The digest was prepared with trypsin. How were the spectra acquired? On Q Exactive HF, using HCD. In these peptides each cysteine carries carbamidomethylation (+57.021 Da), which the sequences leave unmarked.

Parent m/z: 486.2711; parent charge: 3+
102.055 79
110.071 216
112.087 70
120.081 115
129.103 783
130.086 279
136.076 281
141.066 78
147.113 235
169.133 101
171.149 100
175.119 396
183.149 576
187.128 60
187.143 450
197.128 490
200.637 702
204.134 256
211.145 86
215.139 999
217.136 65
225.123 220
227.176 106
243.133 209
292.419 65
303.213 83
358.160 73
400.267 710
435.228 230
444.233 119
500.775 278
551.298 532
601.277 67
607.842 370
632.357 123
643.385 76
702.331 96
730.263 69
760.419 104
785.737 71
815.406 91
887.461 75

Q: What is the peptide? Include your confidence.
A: ELLTLEDKDPKR
How sure: 99%

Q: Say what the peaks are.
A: 215.14 (a2); 400.27 (y3); 200.64 (y3 2+); 551.30 (y9 2+); 175.12 (y1); 607.84 (y10 2+); 500.78 (y8 2+); 435.23 (y7-H2O 2+); 225.12 (b2-H2O); 243.13 (b2); 444.23 (y7 2+); 227.18 (LL internal); 303.21 (y2); 102.06 (a1); 643.39 (y5); 887.46 (y7); 358.16 (LED internal); 112.09 (imm R-NH3)

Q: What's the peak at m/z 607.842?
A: The peak at m/z 607.842 is assigned to y10 2+, which represents the last 10 residues (LTLEDKDPKR), charge 2+.

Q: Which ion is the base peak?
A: The peak at m/z 215.139 belongs to a2, i.e. the first 2 residues (EL), charge 1+, minus CO.

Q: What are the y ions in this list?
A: y1, y2, y3, y5, y7, y8, y9 and y10.

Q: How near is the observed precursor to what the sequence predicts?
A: Calculated m/z 486.2717 implies an error of -1.3 ppm.